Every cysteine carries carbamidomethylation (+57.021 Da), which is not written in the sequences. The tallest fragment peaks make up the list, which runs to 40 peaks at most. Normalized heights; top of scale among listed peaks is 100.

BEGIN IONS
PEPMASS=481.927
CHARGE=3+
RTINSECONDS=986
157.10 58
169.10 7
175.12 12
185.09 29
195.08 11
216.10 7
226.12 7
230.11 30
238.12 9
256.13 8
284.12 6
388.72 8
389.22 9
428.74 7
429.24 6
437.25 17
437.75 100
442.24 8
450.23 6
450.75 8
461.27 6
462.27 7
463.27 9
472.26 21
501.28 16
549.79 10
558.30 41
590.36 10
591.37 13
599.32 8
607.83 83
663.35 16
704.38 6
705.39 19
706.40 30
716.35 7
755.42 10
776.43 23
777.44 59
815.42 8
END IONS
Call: TQVNTQAEQLRR, fairly confident, 90%
Modified residues: none; Intensity explained: 32%; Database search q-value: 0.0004; Measured neutral mass: 1442.759 Da; Residues whose order the peaks leave open: T1-Q2, Q6-R11
Interpreted peaks: 175.12 is y1 +R, 450.75 is y7++, 501.28 is y8++ +T, 558.30 is y9++ +N, 607.83 is y10++ +V, 230.11 is b2 +TQ, 755.42 is y6-NH3, 442.24 is y7-NH3++, 549.79 is y9-NH3++, 599.32 is y10-NH3++, 663.35 is y11-NH3++

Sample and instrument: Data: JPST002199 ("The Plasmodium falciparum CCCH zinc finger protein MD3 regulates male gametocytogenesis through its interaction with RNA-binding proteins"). Experimental condition: organism: Plasmodium falciparum. Protease used: trypsin. The fragments were produced by HCD.